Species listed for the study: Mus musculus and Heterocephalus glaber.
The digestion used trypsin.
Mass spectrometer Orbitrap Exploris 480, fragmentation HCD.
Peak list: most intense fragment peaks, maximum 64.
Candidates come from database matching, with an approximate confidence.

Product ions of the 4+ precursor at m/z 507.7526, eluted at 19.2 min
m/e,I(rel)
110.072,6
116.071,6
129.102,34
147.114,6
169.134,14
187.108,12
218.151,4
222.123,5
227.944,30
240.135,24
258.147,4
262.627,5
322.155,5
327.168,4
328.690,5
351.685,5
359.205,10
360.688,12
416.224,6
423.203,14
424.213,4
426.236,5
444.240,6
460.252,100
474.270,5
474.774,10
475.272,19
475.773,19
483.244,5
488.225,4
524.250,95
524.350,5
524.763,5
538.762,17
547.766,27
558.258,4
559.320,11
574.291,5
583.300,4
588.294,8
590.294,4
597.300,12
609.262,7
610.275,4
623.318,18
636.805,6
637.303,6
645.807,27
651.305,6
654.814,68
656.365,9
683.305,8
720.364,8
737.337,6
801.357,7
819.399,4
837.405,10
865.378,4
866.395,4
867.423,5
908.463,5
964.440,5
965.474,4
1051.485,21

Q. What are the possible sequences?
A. EKSVQQHAGEVDPVTTM(ox)R
How sure: almost certain, 99%

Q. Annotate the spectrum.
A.
110.072	imm(H)
187.108	internal-SV
240.135	b2-H2O
258.147	b2
262.627	y4++
322.155	y2
327.168	b3-H2O
328.690	y6-CH4SO++
351.685	y6-H2O++
359.205	y3-CH4SO
360.688	y6++
423.203	y3
426.236	b4-H2O
444.240	b4
460.252	y4-CH4SO
483.244	b9++
524.250	y4
538.762	b10-H2O++
547.766	b10++
559.320	y5-CH4SO
588.294	b11-H2O++
597.300	b11++
623.318	y5
645.807	b12-H2O++
654.814	b12++
720.364	y6
819.399	b7-H2O
837.405	b7
908.463	b8
965.474	b9

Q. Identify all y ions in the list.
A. y2, y3, y4, y5 and y6.

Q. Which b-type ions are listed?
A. b2, b4, b7, b8, b9, b10, b11 and b12.

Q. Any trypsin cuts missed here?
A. 1 skipped, after K2.

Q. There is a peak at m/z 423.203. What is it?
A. Peak at m/z 423.203, assigned y3: the last 3 residues (TMR), charge 1+.